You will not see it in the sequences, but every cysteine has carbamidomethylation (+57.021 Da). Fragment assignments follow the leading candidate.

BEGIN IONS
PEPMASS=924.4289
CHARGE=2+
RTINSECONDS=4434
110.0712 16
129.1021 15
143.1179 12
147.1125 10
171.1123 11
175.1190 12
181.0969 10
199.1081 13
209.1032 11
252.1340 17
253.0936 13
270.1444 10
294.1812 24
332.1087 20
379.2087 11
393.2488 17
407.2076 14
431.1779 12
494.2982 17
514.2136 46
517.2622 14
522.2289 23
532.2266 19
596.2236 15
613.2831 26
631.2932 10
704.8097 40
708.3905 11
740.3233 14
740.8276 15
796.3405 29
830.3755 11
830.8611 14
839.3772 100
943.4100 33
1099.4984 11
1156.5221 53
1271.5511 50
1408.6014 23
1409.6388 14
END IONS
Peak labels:
175.1190: y1
596.2236: y4
796.3405: y6
943.4100: y7
1099.4984: y9
1156.5221: y10
1271.5511: y11
1408.6014: y12
704.8097: y12²⁺
740.3233: y13²⁺
839.3772: y15²⁺
171.1123: b2
830.3755: y15-H2O²⁺
830.8611: y15-NH3²⁺
143.1179: a2
181.0969: int. PT-H2O
199.1081: int. PT
209.1032: int. AH
252.1340: int. PTA-H2O
253.0936: int. HD
270.1444: int. PTA
522.2289: int. PTAHD
110.0712: imm. H
740.8276: y13²⁺ iso1
Rank 1: AVPTAHDGGVFSICCTR (firm)
PTMs: only the fixed ones
Molecular formula: C77H122N24O25S2
Calculated monoisotopic mass: 1846.8454 Da
Share of listed intensity explained: 67%
Backbone bonds with an ion: 10 of 16
Protein: Echinoderm microtubule-associated protein-like 2 (DPMN_101980, A0A9D4LKE9)
Observed mass: 1846.843 Da
Order taken from the database: A1-V2, P3-T4, G9-V10, S12-I13, C14-T16

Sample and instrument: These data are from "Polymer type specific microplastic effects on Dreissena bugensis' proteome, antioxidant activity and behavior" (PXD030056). The specimen is from Dreissena rostriformis bugensis. Conditions of this sample: material: digestive gland. Digested with trypsin. The measurements were made on Q Exactive HF-X.